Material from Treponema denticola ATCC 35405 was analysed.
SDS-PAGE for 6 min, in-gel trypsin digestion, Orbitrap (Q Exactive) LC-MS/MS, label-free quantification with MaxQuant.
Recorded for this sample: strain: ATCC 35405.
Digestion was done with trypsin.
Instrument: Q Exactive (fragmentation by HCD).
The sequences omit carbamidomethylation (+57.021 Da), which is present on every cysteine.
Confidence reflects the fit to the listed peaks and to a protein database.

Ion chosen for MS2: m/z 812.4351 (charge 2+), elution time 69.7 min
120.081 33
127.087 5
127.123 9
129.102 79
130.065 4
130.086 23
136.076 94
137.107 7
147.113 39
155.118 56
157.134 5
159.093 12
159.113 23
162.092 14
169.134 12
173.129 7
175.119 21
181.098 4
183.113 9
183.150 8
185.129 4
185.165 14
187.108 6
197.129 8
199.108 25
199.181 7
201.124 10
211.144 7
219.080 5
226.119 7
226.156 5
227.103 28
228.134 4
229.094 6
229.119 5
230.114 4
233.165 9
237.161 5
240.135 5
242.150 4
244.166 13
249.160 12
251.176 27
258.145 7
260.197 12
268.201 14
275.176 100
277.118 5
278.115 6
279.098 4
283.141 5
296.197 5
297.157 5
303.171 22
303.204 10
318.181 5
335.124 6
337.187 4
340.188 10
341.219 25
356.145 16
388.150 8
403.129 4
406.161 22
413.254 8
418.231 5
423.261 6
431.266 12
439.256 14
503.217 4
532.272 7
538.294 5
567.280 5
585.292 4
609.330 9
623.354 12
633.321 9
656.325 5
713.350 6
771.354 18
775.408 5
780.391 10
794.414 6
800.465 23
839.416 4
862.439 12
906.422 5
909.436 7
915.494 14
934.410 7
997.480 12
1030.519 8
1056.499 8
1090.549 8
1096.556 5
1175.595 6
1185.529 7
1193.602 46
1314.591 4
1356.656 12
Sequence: [+26.0157]-YLKPVGTTEADYIK, probability 0.85; other, probability 0.15
Modified residues: an acetaldehyde adduct on the N-terminus
Precursor error: +0.0 ppm
Protein: Membrane lipoprotein TmpC, putative (TDE_1950, Q73LB5)
Neutral mass: 1622.856 Da
Order taken from the database: Y1-L2, G6-T7, T8-E9, A10-D11
Interpreted peaks: y1-H2O 129.10 | y1-NH3 130.09 | Y immonium 136.08 | y1 147.11 | a1 162.09 | internal VGT-H2O 240.14 | internal VGT 258.15 | y2 260.20 | a2 275.18 | b2 303.17 | b3-H2O 413.25 | y3 423.26 | b3 431.27 | internal PVGTTE 585.29 | y5 609.33 | y7 839.42 | y9 997.48 | y10 1096.56 | y11-H2O 1175.60 | y11 1193.60